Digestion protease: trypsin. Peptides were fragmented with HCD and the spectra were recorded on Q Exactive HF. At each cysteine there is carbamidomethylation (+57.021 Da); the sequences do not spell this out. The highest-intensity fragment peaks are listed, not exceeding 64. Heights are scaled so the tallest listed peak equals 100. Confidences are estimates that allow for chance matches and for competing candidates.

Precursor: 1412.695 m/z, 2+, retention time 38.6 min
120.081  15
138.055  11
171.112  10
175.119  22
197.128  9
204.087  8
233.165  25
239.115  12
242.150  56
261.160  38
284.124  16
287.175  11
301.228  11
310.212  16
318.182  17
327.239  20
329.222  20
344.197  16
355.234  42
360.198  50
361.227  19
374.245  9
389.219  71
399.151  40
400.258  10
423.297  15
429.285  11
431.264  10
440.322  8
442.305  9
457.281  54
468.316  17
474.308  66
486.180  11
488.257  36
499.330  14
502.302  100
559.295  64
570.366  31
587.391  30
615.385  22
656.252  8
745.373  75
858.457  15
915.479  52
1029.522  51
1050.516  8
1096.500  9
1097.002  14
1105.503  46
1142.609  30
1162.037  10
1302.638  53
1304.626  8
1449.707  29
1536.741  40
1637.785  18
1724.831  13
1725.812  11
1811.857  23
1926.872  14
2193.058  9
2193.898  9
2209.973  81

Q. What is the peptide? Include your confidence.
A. LFLGALPGEDSSTSFCLNGLWAQGQR
P(correct): 0.99

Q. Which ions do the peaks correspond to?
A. 120.081: immonium F, 171.112: int(LG), 175.119: y1, 233.165: a2, 242.150: int(LGA), 261.160: b2, 284.124: int(PGE), 318.182: int(FLG), 355.234: int(LGAL), 360.198: y3, 374.245: b3, 389.219: int(FLGA), 399.151: int(PGED), 431.264: b4, 474.308: a5, 486.180: int(PGEDS), 488.257: y4, 502.302: b5, 559.295: y5, 587.391: a6, 615.385: b6, 745.373: y6, 858.457: y7, 915.479: y8, 1029.522: y9, 1096.500: y20-H2O^2, 1097.002: y20-H2O^2 13C, 1105.503: y20^2, 1142.609: y10, 1162.037: y21^2, 1302.638: y11, 1449.707: y12, 1536.741: y13, 1637.785: y14, 1724.831: y15, 1811.857: y16, 1926.872: y17, 2209.973: y20

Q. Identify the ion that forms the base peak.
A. The identity of the m/z 502.302 peak is b5: the first 5 residues (LFLGA), charge 1+.

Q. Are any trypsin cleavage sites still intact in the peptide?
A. Zero.

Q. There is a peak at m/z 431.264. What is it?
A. Peak m/z 431.264 -> b4: the first 4 residues (LFLG), charge 1+.